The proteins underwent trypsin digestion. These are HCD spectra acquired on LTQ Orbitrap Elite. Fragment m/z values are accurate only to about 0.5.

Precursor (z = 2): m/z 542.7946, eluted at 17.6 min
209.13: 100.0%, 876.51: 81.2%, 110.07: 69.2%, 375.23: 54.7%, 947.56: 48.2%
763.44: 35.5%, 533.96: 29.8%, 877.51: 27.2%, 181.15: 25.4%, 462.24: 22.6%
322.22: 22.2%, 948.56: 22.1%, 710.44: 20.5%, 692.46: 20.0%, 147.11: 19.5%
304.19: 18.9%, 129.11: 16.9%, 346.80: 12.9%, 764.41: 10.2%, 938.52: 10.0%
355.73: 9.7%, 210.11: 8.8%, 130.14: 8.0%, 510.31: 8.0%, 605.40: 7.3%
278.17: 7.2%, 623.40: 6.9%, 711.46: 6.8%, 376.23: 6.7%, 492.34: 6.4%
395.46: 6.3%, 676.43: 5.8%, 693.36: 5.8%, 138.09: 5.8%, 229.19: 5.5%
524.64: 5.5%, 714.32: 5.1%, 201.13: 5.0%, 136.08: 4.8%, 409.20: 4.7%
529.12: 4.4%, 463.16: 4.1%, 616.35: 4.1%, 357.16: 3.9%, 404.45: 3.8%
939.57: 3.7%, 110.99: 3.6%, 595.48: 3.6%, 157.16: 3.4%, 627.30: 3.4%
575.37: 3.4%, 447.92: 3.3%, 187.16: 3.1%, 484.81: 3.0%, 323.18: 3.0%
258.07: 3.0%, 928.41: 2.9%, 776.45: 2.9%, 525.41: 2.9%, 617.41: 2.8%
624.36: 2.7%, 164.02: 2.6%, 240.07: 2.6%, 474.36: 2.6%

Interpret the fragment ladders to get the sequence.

At charge 2+, a precursor m/z of 542.7946 gives a neutral mass of 1083.575 Da.

y series | from C-terminus | start H2O + H+ (19.018):
y1 147.11: +128.09 = K/Q
y2 278.17: +131.06 = M
y3 375.23: +97.06 = P
y4 462.24: +87.01 = S
y5 575.37: +113.13 = L/I
y6 676.43: +101.06 = T
y7 763.44: +87.01 = S
y8 876.51: +113.07 = L/I
y9 947.56: +71.05 = A
Remainder from the last y ion to MH+: 137.02 = H

b ladder (N-terminus first), start = proton (1.007):
b2 209.13: +208.12 = a gap, perhaps A + H
b3 322.22: +113.09 = L/I
b4 409.20: +86.98 = S
b5 510.31: +101.11 = T
b6 623.40: +113.09 = L/I
b7 710.44: +87.04 = S
b9 938.52: +228.08 = a gap, perhaps D + L/I, or E + V, or M + P, or N + N
How far from the last b ion to MH+ minus water? 128.05 = K/Q

HAISTISPMK, calculated mass 1083.575 Da, is the peptide that was matched. These steps cannot tell L from I or K from Q.

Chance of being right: 99%
Matched peaks: 209.13 = b2, 876.51 = y8, 375.23 = y3, 947.56 = y9, 763.44 = y7, 533.96 = prec-18(2+), 877.51 = y8 13C, 181.15 = a2, 462.24 = y4, 322.22 = b3, 948.56 = y9 13C, 710.44 = b7, 692.46 = b7-18, 147.11 = y1, 304.19 = b3-18, 129.11 = y1-18, 764.41 = y7 13C, 938.52 = b9, 355.73 = b7(2+), 510.31 = b5, 605.40 = b6-18, 278.17 = y2, 623.40 = b6, 711.46 = b7 13C, 376.23 = y3 13C, 492.34 = b5-18, 676.43 = y6, 693.36 = b7-18 13C, 409.20 = b4, 463.16 = y4 13C, 357.16 = y3-18, 939.57 = b9 13C, 575.37 = y5, 624.36 = b6 13C, 474.36 = y9(2+)